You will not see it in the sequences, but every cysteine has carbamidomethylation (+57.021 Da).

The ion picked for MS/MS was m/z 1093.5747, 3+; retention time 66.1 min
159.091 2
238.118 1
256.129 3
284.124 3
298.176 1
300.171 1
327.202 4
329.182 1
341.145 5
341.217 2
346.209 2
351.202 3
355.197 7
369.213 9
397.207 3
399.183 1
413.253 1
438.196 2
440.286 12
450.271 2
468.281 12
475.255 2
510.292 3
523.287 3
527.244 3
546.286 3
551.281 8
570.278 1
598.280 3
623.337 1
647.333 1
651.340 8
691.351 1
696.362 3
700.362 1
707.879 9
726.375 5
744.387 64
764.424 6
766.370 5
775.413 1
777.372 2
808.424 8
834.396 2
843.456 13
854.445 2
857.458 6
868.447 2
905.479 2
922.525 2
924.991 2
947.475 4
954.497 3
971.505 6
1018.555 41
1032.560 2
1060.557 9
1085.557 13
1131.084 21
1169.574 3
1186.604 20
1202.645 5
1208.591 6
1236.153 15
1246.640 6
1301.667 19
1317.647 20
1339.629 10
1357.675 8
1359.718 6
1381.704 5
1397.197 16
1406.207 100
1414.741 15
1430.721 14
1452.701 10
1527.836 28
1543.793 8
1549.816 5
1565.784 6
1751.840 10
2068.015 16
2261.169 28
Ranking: no peptide assigned
Neutral mass: 3277.702 Da

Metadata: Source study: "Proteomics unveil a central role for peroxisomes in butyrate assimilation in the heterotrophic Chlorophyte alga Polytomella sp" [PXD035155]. Source species: Polytomella sp. SAG 198.80. Experimental condition: strain: SAG 198.80; material: cells; medium: HBP medium with butyrate (1 gC/L); time: exponential growth phase. Digestion of the proteins employed trypsin. Data were collected on Q Exactive HF.